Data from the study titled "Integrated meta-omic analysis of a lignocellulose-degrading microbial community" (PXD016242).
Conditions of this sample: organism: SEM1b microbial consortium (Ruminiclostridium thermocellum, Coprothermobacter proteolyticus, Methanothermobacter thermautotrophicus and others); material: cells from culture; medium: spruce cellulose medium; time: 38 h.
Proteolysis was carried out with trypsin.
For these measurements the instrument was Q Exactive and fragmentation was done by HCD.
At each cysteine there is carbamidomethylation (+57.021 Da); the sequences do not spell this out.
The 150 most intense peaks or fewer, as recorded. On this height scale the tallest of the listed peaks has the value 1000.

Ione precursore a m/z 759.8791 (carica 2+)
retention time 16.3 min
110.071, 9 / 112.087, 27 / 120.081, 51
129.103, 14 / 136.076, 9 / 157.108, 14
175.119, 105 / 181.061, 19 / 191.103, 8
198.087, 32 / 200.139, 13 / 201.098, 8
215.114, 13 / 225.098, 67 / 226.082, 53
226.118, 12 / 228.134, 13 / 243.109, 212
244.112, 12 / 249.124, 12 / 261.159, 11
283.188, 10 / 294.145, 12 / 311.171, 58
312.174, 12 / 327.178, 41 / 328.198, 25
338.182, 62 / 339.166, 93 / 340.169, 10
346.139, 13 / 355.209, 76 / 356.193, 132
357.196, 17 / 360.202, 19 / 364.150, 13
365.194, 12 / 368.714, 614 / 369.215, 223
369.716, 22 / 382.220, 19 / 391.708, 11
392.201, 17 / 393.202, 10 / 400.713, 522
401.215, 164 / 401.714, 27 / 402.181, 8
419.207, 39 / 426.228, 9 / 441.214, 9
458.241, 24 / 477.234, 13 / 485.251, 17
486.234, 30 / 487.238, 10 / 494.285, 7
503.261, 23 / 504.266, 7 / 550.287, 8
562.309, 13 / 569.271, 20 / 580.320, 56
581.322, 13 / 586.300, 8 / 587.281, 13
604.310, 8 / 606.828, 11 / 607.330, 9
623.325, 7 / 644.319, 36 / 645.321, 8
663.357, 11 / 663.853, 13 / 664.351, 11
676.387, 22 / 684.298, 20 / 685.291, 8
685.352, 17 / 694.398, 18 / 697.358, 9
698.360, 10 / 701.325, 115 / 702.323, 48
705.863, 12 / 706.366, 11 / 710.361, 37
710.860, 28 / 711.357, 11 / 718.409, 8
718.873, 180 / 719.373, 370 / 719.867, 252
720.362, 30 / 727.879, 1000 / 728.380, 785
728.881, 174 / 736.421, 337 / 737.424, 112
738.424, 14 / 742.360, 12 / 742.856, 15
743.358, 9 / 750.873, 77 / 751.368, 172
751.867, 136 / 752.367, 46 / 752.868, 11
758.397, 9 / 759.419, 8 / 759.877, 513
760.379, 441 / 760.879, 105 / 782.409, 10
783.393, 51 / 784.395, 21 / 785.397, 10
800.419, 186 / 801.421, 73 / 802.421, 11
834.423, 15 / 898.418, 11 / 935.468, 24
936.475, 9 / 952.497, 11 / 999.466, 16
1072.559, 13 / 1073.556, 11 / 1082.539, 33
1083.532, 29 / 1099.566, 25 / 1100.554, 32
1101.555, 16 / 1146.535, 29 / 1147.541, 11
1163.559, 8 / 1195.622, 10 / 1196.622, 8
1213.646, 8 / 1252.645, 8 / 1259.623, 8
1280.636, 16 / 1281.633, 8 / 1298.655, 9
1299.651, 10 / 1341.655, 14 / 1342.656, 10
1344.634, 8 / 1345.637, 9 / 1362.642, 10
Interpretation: QNIFTDPQRPM(ox)R
Reliability: very strong, 99%
Modifications: oxidation on M11
Elemental formula: C64H103N21O20S
Calculated monoisotopic mass: 1517.7409 Da
Explained intensity: 80%
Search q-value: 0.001
Protein: Corrinoid/iron-sulfur protein large subunit (acsC, F4LVQ0)
Species: Tepidanaerobacter acetatoxydans
Labelled peaks: 112.09 is imm. R-NH3 | 120.08 is imm. F | 157.11 is y1-H2O | 175.12 is y1 | 215.11 is a2 | 225.10 is b2-H2O | 226.08 is b2-NH3 | 243.11 is b2 | 244.11 is b2 M+1 | 328.20 is a3 | 338.18 is b3-H2O | 339.17 is b3-NH3 | 340.17 is b3-NH3 M+1 | 346.14 is int FTD-H2O | 355.21 is y3-CH4SO | 356.19 is b3 | 357.20 is b3 M+1 | 364.15 is int FTD | 368.71 is y6-CH4SO^2+ | 369.22 is y6-CH4SO^2+ M+1 | 369.72 is y6-CH4SO^2+ M+2 | 382.22 is int PQR | 392.20 is y6-NH3^2+ | 400.71 is y6^2+ | 401.22 is y6^2+ M+1 | 401.71 is y6^2+ M+2 | 402.18 is y3-NH3 | 419.21 is y3 | 477.23 is int IFTD | 485.25 is b4-H2O | 486.23 is b4-NH3 | 487.24 is b4-NH3 M+1 | 503.26 is b4 | 504.27 is b4 M+1 | 586.30 is b5-H2O | 587.28 is b5-NH3 | 604.31 is b5 | 701.33 is b6-H2O | 702.32 is b6-H2O M+1 | 727.88 is parent-CH4SO^2+ | 728.38 is parent-CH4SO^2+ M+1 | 728.88 is parent-CH4SO^2+ M+2 | 736.42 is y6-CH4SO | 737.42 is y6-CH4SO M+1 | 738.42 is y6-CH4SO M+2 | 750.87 is parent-H2O^2+ | 751.37 is parent-NH3^2+ | 751.87 is parent-NH3^2+ M+1 | 752.37 is parent-NH3^2+ M+2 | 752.87 is parent-NH3^2+ M+3 | 759.88 is parent^2+ | 760.38 is parent^2+ M+1 | 760.88 is parent^2+ M+2 | 783.39 is y6-NH3 | 784.40 is y6-NH3 M+1 | 785.40 is y6-NH3 M+2 | 800.42 is y6 | 801.42 is y6 M+1 | 802.42 is y6 M+2 | 898.42 is y7-NH3 | 952.50 is y8-CH4SO | 999.47 is y8-NH3 | 1072.56 is a9 | 1073.56 is a9 M+1 | 1082.54 is b9-H2O | 1099.57 is y9-CH4SO | 1100.55 is b9 | 1101.56 is b9 M+1 | 1146.54 is y9-NH3 | 1147.54 is y9-NH3 M+1 | 1163.56 is y9 | 1259.62 is y10-NH3 | 1280.64 is b11-CH4SO | 1281.63 is b11-CH4SO M+1 | 1344.63 is b11 | 1345.64 is b11 M+1